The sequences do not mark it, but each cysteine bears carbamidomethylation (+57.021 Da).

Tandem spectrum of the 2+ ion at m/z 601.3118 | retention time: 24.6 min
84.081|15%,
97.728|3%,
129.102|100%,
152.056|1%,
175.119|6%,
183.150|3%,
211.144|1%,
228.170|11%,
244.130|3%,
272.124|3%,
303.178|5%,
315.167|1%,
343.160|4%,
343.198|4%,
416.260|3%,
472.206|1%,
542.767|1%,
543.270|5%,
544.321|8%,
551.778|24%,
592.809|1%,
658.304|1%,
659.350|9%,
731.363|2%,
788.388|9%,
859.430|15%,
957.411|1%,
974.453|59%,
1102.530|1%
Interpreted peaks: y6+ at 788.388; y7+ +A at 859.430; y8+ +D at 974.453; b2+ +KV at 228.170; b3+ +D at 343.198; y1-H2O+ at 129.102; b2-NH3+ at 211.144; p-NH3++ at 592.809; imm. K-NH3 at 84.081
Rank 1: KVDALDHFQ(deam)K [0.45] / something else [0.55]

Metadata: Sample from Homo sapiens. Recorded for this sample: strain: M9-ENL1; material: cell lysate; extract: neutravidin pull-down with biotinylated micheliolide probe. The digestion used trypsin. Tandem mass spectra were obtained on Q Exactive Plus by means of HCD fragmentation.